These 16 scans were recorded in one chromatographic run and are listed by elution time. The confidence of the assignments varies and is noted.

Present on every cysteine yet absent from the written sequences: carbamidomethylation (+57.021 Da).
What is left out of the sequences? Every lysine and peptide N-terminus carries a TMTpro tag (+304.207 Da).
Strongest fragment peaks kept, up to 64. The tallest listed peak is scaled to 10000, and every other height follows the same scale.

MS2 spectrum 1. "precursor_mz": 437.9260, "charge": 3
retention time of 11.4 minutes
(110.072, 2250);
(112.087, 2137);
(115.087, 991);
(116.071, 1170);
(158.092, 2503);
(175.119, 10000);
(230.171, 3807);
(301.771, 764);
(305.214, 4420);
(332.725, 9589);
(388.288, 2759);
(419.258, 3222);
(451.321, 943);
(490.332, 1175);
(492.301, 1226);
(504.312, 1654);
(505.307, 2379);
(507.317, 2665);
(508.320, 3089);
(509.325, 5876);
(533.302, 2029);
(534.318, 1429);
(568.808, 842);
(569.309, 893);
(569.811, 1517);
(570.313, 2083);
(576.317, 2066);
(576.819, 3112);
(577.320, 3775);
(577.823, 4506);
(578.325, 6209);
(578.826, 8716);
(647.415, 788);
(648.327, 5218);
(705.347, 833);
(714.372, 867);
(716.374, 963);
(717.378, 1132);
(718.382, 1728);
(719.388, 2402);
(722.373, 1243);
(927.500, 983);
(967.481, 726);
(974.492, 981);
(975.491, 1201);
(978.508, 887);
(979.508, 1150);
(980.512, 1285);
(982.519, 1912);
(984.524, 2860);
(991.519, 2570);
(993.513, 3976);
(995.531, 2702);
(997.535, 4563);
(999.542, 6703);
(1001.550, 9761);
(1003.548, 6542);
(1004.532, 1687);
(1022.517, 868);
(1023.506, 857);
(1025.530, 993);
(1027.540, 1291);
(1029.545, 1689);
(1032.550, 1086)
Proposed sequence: GGNDGRK - 55% / other - 45%
Fragment ions: 451.321 (y1); 332.725 (y3^2); 419.258 (b2); 533.302 (b3); 648.327 (b4); 705.347 (b5); 647.415 (y3-NH3); 505.307 (a3); 112.087 (imm R-NH3); 305.214 (intact tag)

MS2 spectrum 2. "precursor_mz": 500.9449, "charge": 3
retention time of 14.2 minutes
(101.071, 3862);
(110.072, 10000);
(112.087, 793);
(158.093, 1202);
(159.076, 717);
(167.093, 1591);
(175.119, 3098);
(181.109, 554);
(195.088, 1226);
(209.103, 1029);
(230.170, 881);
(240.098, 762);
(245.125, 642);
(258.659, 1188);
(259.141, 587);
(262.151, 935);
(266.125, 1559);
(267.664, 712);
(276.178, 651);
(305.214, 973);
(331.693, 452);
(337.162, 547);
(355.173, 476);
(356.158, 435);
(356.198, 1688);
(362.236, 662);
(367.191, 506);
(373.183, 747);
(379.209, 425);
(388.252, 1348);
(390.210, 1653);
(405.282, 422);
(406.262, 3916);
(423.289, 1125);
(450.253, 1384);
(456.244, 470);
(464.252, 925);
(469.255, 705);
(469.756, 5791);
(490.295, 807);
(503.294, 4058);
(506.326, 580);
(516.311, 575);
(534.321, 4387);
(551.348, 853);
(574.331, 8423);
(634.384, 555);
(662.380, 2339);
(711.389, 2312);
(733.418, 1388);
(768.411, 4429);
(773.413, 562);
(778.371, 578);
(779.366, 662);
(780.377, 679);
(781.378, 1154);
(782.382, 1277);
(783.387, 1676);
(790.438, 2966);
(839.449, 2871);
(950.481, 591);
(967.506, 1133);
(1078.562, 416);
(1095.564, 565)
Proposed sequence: no confident match

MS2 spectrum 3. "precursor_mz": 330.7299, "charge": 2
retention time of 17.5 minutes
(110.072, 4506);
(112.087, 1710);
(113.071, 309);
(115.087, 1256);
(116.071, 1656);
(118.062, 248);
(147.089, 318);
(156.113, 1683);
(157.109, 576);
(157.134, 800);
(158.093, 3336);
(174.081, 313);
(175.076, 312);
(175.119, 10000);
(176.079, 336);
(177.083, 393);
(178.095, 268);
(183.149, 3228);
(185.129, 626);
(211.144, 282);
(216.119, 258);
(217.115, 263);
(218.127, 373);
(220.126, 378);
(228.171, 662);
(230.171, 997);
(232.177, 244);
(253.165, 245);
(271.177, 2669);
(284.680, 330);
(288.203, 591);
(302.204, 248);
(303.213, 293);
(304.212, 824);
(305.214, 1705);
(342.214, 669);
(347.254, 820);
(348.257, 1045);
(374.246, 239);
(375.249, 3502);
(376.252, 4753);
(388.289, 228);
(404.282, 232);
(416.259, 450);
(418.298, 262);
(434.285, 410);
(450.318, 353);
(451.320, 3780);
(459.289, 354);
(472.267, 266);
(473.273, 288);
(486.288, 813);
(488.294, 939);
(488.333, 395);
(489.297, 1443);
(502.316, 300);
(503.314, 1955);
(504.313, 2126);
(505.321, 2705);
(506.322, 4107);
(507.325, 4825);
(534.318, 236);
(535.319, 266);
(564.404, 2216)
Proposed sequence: none found

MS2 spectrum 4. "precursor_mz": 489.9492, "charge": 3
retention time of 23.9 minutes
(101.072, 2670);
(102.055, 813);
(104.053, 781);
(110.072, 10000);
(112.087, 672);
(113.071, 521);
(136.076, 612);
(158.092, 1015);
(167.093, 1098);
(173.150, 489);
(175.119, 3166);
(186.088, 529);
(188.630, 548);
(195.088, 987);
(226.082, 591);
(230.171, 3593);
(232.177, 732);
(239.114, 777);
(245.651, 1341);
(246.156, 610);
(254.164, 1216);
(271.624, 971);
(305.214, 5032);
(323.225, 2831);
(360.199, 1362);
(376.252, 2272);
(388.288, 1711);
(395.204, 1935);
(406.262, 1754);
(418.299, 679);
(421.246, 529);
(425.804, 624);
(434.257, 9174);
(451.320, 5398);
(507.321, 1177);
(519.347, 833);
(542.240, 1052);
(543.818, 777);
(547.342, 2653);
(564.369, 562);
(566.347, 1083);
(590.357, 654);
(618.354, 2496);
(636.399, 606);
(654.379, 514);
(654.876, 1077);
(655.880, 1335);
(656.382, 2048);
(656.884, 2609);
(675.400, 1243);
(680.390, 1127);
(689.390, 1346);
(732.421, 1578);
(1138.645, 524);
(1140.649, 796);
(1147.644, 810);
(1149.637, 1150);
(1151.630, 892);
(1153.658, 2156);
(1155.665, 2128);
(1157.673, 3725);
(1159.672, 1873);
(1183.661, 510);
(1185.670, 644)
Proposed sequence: ANQAVNDK - 90%
Elemental formula: C50[13C]14H108N14[15N]4O20; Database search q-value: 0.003; Residues whose order the peaks leave open: N2-Q3
Fragment ions: 451.320 (y1); 566.347 (y2); 680.390 (y3); 376.252 (b1); 618.354 (b3); 689.390 (b4); 590.357 (a3); 101.072 (imm Q); 305.214 (intact tag)

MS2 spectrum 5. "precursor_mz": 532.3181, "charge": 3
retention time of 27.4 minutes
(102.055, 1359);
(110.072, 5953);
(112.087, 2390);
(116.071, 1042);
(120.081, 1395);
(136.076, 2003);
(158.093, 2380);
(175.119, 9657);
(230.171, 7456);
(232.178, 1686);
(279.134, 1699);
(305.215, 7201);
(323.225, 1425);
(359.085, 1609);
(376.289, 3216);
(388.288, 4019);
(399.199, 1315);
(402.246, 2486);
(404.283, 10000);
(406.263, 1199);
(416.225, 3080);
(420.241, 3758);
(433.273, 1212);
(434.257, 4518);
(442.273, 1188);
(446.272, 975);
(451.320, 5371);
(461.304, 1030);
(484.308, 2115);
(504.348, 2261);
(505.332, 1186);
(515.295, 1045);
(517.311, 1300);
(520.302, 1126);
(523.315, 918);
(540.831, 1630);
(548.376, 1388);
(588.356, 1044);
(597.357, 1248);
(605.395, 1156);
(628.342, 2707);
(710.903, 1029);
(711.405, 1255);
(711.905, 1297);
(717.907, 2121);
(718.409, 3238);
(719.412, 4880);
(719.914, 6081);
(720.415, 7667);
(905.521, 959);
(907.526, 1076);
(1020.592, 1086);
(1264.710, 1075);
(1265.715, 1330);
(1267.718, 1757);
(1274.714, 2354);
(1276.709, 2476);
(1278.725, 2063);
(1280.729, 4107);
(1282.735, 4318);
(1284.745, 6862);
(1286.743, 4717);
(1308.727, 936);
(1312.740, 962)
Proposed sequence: DVEKVPSGR - 70% / other - 30%
Fragment ions: 175.119 (y1); 416.225 (y4); 515.295 (y5); 588.356 (y8^2); 420.241 (b1); 540.831 (b4^2); 158.093 (y1-NH3); 399.199 (y4-NH3); 102.055 (imm E); 112.087 (imm R-NH3); 305.215 (intact tag)

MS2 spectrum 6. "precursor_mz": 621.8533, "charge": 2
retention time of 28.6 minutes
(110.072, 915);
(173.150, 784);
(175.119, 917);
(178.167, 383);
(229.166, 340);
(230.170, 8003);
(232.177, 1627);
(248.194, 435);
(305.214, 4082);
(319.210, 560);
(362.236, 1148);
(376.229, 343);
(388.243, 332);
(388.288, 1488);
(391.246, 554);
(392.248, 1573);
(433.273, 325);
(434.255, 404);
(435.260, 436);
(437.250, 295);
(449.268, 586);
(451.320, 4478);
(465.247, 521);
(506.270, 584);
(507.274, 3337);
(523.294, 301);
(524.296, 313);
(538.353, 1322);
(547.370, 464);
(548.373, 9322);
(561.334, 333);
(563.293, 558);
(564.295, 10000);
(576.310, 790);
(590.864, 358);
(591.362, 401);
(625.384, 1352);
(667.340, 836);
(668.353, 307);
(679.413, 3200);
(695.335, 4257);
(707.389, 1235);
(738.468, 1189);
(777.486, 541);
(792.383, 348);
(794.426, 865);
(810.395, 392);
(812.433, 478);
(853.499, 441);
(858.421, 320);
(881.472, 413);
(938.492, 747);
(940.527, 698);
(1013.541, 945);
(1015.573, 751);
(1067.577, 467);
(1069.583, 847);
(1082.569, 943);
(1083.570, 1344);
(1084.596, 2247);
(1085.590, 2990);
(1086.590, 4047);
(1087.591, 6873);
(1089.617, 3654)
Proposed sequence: unassigned

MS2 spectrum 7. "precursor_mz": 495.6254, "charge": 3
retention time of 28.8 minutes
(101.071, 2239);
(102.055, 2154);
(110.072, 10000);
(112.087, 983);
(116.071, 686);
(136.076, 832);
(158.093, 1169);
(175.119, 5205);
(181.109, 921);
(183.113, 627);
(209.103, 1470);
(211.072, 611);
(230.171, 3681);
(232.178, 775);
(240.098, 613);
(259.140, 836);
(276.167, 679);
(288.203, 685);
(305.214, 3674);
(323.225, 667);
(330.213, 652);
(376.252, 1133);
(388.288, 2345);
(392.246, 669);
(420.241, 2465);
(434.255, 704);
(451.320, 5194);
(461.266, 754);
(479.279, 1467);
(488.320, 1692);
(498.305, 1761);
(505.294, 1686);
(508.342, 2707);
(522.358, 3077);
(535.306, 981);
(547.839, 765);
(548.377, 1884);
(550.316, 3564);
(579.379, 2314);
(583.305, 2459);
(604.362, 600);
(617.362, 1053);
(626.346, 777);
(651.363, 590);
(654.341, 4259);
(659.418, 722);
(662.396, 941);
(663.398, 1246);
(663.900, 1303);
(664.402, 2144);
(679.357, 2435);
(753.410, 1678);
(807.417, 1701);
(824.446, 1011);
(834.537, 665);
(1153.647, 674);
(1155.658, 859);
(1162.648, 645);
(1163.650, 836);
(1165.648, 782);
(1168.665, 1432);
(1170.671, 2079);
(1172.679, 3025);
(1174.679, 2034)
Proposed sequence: SSAEQVAGK - 99%
Elemental formula: C51[13C]14H111N13[15N]4O21; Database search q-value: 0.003; Residues whose order the peaks leave open: none
Fragment ions: 451.320 (y1); 508.342 (y2); 579.379 (y3); 392.246 (b1); 479.279 (b2); 550.316 (b3); 679.357 (b4); 807.417 (b5); 461.266 (b2-H2O); 651.363 (a4); 101.071 (imm Q); 102.055 (imm E); 305.214 (intact tag)

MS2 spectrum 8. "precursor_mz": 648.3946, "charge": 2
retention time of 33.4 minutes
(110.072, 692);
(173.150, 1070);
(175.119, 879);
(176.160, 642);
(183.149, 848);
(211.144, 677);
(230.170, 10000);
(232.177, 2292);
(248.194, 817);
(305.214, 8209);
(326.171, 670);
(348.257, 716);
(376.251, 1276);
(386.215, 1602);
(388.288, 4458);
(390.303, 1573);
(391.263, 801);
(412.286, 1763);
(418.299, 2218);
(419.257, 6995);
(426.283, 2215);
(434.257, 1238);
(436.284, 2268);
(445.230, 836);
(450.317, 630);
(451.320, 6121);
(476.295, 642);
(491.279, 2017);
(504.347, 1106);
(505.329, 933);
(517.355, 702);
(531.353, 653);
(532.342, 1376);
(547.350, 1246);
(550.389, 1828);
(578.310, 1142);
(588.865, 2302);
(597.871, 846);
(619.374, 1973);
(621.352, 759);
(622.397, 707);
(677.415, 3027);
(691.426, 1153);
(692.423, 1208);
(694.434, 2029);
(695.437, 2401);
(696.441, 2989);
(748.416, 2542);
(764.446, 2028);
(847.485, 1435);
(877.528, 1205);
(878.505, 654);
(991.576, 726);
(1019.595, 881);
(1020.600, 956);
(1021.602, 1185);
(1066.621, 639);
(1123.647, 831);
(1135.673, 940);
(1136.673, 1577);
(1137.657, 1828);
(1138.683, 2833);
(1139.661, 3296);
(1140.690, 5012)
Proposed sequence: no confident match

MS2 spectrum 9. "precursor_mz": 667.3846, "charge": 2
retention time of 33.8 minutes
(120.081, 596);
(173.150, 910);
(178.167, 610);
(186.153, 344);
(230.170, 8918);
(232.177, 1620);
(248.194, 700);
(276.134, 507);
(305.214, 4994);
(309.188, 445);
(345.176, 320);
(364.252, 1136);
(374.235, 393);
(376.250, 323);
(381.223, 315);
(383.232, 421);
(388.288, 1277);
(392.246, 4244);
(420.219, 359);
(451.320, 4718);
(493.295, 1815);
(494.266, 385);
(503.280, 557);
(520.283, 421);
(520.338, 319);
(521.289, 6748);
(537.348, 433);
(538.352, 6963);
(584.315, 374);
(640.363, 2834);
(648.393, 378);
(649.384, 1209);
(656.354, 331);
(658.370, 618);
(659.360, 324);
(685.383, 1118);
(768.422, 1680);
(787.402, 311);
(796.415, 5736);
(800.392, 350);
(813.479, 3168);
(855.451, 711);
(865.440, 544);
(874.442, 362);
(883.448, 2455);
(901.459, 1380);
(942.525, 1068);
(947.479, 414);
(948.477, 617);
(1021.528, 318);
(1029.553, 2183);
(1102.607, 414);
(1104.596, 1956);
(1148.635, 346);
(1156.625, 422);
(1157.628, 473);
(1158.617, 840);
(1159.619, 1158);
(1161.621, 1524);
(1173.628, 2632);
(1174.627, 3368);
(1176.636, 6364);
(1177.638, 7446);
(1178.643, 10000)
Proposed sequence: SGLSM(ox)SK - 45% / other - 55%
Fragment ions: 451.320 (y1); 538.352 (y2); 685.383 (y3); 942.525 (y6); 392.246 (b1); 649.384 (b4); 796.415 (b5); 883.448 (b6); 520.338 (y2-H2O); 865.440 (b6-H2O); 364.252 (a1); 768.422 (a5); 855.451 (a6); 305.214 (intact tag)

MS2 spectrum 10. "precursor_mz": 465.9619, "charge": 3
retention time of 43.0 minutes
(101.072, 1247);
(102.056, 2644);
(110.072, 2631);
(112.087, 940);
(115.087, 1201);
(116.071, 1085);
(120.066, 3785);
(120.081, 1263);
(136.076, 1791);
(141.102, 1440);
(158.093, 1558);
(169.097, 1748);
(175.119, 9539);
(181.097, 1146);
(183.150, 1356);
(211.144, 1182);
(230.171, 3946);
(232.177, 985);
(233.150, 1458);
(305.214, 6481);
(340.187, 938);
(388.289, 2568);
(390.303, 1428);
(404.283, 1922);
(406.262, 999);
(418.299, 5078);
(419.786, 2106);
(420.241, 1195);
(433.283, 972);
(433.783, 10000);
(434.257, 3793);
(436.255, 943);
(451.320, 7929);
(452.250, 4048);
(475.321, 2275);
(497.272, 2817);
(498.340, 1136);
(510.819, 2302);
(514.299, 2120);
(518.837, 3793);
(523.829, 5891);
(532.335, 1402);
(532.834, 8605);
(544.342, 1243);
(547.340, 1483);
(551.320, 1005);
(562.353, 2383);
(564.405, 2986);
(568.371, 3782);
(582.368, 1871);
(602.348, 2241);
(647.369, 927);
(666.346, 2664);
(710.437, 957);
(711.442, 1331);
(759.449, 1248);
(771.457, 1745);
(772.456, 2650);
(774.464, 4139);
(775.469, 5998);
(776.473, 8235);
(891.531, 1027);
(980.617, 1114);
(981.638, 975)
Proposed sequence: EKPTVIT - 65% / other - 35%
Fragment ions: 120.066 (y1); 233.150 (y2); 434.257 (b1); 433.783 (b2^2); 532.834 (b4^2); 582.368 (b5^2); 102.056 (y1-H2O); 523.829 (b4-H2O^2); 406.262 (a1); 305.214 (intact tag)

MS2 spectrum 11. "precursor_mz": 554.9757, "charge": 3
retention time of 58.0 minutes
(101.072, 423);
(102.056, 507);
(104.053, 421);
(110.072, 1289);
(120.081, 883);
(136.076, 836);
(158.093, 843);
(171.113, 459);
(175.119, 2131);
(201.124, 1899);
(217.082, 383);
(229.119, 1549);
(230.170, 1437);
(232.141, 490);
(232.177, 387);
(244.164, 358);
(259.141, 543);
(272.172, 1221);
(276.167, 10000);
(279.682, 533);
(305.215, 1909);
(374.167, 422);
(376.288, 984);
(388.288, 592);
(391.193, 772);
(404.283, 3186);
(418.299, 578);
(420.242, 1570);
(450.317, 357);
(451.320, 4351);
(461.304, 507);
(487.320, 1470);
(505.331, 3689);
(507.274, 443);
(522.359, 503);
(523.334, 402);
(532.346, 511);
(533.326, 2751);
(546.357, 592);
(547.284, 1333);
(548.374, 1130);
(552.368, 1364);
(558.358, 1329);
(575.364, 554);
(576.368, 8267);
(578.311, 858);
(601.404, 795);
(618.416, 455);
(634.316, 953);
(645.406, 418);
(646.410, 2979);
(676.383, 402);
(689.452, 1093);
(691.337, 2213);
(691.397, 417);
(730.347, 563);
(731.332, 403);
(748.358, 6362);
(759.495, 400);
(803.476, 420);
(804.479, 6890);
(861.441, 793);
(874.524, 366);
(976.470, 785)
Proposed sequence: unassigned

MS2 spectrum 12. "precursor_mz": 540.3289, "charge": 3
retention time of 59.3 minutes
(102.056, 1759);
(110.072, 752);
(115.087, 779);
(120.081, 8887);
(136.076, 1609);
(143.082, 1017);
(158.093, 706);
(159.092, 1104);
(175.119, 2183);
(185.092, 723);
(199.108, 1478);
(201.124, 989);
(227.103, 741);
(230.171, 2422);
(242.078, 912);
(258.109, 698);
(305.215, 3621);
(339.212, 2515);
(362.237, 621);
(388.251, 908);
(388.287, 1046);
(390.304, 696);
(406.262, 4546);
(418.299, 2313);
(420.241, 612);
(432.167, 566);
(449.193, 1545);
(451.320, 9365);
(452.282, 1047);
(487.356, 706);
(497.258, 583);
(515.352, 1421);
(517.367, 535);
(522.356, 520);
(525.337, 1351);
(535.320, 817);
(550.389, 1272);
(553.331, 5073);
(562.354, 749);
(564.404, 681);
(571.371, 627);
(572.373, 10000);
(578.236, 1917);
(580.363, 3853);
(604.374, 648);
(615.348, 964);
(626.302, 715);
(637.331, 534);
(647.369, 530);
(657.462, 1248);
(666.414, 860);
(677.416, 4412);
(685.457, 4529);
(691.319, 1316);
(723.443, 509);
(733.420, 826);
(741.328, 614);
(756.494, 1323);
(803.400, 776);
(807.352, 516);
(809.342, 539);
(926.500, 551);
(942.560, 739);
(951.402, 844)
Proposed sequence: LPQPTTPEK - 60% / other - 40%
Fragment ions: 451.320 (y1); 580.363 (y2); 677.416 (y3); 339.212 (y3^2); 418.299 (b1); 515.352 (b2); 942.560 (b6); 562.354 (y2-H2O); 723.443 (b4-NH3); 390.304 (a1); 487.356 (a2); 102.056 (imm E); 305.215 (intact tag)
Likely co-fragmented peptide: TFLGSDLENCR (3+), giving 175.119 (y1); 449.193 (y3); 553.331 (b2); 578.236 (y4); 666.414 (b3); 691.319 (y5)

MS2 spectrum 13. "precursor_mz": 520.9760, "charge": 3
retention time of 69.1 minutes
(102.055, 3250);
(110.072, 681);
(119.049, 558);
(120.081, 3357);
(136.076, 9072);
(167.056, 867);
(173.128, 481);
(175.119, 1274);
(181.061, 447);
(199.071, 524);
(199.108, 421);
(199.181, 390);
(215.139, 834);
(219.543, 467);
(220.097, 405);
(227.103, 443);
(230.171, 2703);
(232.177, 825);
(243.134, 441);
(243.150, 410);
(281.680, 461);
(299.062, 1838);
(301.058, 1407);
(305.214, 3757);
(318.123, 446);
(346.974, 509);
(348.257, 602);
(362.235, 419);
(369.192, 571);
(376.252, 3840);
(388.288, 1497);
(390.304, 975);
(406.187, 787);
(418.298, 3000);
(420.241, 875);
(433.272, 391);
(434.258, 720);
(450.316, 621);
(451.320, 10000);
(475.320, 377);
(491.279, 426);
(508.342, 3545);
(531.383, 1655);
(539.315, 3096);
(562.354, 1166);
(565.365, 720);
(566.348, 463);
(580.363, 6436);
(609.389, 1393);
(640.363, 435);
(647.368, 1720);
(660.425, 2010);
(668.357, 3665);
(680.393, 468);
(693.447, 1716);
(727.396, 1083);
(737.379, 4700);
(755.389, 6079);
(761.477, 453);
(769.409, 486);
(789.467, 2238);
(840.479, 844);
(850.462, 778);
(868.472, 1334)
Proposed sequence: AYESLLEK - 95%
Elemental formula: C59[13C]14H119N11[15N]4O21; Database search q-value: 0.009; Residues whose order the peaks leave open: none
Fragment ions: 451.320 (y1); 580.363 (y2); 693.447 (y3); 376.252 (b1); 539.315 (b2); 668.357 (b3); 755.389 (b4); 868.472 (b5); 562.354 (y2-H2O); 281.680 (y2-H2O^2); 737.379 (b4-H2O); 850.462 (b5-H2O); 348.257 (a1); 640.363 (a3); 727.396 (a4); 840.479 (a5); 215.139 (LE-CO internal); 243.134 (LE internal); 102.055 (imm E); 136.076 (imm Y); 305.214 (intact tag)

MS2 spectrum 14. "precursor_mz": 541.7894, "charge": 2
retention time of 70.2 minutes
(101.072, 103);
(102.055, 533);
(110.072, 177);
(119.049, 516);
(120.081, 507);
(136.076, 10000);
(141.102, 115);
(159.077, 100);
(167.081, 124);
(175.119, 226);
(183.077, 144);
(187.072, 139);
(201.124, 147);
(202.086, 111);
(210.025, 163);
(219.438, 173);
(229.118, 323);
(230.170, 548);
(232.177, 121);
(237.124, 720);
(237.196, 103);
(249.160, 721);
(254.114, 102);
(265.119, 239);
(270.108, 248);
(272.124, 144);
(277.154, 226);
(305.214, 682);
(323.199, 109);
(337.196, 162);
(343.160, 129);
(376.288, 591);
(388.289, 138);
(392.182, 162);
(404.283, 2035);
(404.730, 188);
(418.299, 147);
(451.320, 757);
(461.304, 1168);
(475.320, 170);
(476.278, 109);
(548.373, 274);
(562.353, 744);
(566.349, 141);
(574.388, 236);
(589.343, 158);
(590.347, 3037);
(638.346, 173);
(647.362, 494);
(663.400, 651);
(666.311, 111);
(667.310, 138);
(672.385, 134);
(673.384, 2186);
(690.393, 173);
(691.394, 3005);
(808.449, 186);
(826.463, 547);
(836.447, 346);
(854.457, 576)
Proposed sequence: no confident match

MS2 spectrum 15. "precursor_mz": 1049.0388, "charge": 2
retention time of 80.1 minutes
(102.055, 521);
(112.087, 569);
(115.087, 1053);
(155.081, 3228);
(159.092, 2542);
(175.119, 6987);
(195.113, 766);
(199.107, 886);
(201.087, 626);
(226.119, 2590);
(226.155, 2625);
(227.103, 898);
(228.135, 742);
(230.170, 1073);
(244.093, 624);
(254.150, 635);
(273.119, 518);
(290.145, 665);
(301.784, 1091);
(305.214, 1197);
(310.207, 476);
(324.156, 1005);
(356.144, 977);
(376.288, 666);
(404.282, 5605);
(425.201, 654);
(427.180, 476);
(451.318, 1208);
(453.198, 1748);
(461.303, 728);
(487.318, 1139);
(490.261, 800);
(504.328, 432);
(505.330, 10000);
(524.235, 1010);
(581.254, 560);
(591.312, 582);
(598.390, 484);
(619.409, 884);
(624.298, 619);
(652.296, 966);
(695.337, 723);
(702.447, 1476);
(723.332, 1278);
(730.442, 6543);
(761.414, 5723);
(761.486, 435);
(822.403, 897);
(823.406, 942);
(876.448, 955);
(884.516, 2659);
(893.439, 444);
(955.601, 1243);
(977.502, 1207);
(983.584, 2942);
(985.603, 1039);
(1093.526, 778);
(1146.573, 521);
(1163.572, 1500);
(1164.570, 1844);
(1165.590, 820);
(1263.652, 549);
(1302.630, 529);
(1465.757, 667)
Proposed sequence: no reliable match

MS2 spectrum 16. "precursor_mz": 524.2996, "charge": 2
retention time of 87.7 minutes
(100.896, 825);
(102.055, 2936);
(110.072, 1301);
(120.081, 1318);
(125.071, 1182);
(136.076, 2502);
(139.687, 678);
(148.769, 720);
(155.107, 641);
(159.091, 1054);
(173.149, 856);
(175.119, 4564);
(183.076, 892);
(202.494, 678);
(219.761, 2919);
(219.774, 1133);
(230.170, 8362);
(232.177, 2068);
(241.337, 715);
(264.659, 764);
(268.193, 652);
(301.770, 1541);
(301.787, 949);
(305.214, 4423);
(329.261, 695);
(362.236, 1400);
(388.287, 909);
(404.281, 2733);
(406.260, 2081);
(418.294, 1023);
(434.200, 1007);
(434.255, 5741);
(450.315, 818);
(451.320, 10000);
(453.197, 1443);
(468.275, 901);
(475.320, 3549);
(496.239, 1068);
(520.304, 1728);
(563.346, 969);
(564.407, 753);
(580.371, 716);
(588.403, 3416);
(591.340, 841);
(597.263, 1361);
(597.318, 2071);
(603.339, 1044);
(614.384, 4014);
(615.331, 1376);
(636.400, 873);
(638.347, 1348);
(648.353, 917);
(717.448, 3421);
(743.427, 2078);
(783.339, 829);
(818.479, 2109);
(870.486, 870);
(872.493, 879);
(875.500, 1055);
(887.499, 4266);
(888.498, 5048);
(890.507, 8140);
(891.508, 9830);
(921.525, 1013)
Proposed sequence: no confident match

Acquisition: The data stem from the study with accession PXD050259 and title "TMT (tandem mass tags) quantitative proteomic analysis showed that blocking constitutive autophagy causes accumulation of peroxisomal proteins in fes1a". Taxon: Arabidopsis thaliana. The peptides result from digestion with trypsin. Data were collected with HCD fragmentation on Q Exactive HF.